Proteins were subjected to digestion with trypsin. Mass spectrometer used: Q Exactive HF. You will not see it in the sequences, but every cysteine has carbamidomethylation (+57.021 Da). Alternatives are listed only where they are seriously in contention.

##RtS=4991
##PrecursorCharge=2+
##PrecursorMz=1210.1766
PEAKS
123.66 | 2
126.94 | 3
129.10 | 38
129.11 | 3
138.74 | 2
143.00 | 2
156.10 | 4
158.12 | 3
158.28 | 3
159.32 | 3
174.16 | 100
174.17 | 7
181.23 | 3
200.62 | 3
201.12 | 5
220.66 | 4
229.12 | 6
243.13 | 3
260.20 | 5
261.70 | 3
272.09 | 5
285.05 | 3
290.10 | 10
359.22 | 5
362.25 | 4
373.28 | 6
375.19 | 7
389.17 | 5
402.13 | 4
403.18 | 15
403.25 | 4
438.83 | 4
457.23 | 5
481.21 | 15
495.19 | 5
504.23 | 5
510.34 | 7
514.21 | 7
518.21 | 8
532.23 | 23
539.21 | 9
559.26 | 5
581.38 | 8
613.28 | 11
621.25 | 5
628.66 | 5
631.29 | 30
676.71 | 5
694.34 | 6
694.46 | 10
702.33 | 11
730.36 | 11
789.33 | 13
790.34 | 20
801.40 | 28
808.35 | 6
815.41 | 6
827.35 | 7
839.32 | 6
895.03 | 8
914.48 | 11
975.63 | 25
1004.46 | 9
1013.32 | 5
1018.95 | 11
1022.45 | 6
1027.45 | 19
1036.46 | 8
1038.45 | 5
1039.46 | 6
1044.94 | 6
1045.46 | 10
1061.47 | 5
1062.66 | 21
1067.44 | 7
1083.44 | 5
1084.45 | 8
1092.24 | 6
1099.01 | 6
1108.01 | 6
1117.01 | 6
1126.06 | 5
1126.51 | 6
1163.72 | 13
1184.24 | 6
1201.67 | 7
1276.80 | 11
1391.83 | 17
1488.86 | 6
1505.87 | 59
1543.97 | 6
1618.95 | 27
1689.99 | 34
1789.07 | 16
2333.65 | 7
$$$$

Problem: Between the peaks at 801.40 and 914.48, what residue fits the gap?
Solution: Observed difference: 113.08. Matching residue: leucine or isoleucine (L/I). Residue mass: 113.08.

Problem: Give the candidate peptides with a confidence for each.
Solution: SSDIEVVAINDLTSPALLAHLLK
Probability correct: 99%
Not ruled out: none in contention

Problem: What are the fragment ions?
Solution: 129.10: y1-H2O; 201.12: int. DI-CO; 229.12: int. DI; 243.13: int. IE; 260.20: y2; 272.09: b3-H2O; 290.10: b3; 373.28: y3; 375.19: a4; 403.18: b4; 457.23: int. DIEV; 504.23: a5; 510.34: y4; 514.21: b5-H2O; 532.23: b5; 581.38: y5; 613.28: b6-H2O; 631.29: b6; 694.46: y6; 730.36: b7; 801.40: b8; 895.03: y17++; 914.48: b9; 975.63: y9; 1062.66: y10; 1163.72: y11; 1201.67: p-NH3++; 1276.80: y12; 1391.83: y13; 1505.87: y14; 1618.95: y15; 1689.99: y16; 1789.07: y17

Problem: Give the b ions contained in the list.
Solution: b3, b4, b5, b6, b7, b8 and b9.

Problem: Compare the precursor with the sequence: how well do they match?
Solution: The theoretical value, m/z 1210.1758, yields a relative error of +0.7 ppm.